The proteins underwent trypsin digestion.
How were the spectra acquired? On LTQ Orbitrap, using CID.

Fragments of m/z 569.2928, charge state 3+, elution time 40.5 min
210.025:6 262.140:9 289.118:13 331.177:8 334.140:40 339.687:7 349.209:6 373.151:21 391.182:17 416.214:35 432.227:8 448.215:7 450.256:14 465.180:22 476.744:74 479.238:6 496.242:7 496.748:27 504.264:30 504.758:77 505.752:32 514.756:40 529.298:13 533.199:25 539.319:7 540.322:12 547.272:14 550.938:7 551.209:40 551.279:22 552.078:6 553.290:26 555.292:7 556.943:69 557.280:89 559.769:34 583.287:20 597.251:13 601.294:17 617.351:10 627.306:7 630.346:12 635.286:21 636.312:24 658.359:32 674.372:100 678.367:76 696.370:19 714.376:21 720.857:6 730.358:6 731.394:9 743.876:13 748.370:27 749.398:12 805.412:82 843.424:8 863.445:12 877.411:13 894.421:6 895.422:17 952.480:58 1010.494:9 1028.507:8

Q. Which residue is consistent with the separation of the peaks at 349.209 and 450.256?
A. The distance between the peaks is 101.047, which fits the residue mass of threonine (T), 101.048.

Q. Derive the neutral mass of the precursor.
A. The neutral mass is 1704.857 Da, from (m/z − 1.00728) × 3.

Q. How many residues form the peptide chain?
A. Residues: 15.

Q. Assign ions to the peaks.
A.
mz,ion
331.18,y6-NH3^2+
339.69,y6^2+
349.21,y3
373.15,b3-H2O
432.23,y8^2+
450.26,y4
496.75,y9^2+
547.27,y5-H2O
553.29,y10^2+
583.29,b5-H2O
601.29,b5
658.36,y12^2+
678.37,y6
696.37,b6-H2O
714.38,b6
731.39,y7-H2O
749.40,y7
843.42,b7
863.45,y8
1010.49,b9-H2O
1028.51,b9

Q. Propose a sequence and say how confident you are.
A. EFNPIIENALDTTTK - confident, 99%